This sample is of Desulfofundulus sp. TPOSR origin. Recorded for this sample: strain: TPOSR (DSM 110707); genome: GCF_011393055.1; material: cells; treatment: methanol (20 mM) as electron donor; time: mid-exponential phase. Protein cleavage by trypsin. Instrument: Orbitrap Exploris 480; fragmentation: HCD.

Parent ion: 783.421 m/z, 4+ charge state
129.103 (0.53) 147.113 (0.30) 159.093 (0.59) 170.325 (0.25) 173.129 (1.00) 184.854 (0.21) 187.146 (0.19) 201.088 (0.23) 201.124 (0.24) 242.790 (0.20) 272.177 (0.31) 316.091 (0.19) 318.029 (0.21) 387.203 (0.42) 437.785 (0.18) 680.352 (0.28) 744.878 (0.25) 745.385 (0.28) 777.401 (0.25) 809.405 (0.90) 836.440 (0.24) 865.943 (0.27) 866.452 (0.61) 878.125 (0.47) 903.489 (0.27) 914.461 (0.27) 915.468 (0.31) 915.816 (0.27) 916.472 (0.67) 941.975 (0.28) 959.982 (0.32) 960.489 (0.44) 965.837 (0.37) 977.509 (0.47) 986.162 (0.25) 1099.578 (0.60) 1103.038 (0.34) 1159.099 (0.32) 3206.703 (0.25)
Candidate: SLWIGKELGDLSTIEEEASVDEIREAIK (prob. 0.90)
PTMs: none
Molecular formula: C137H224N34O49
Intensity explained: 62%
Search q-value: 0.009
Observed mass: 3129.655 Da
Fragment matches:
129.103 (0.53)[y1-18] 147.113 (0.30)[y1] 159.093 (0.59)[imm(W)] 170.325 (0.25)[n/a] 173.129 (1.00)[a2] 184.854 (0.21)[n/a] 187.146 (0.19)[n/a] 201.088 (0.23)[internal EA] 201.124 (0.24)[b2] 242.790 (0.20)[n/a] 272.177 (0.31)[n/a] 316.091 (0.19)[n/a] 318.029 (0.21)[n/a] 387.203 (0.42)[b3] 437.785 (0.18)[n/a] 680.352 (0.28)[y12(2+)] 744.878 (0.25)[y13(2+)] 745.385 (0.28)[y13(2+) 13C] 777.401 (0.25)[n/a] 809.405 (0.90)[y14(2+)] 836.440 (0.24)[n/a] 865.943 (0.27)[y15(2+)] 866.452 (0.61)[n/a] 878.125 (0.47)[n/a] 903.489 (0.27)[n/a] 914.461 (0.27)[n/a] 915.468 (0.31)[y25(3+)] 915.816 (0.27)[n/a] 916.472 (0.67)[y16(2+)] 941.975 (0.28)[b17-18(2+)] 959.982 (0.32)[y17(2+)] 960.489 (0.44)[y17(2+) 13C] 965.837 (0.37)[n/a] 977.509 (0.47)[y26(3+)] 986.162 (0.25)[n/a] 1099.578 (0.60)[b10] 1103.038 (0.34)[n/a] 1159.099 (0.32)[y21(2+)] 3206.703 (0.25)[n/a]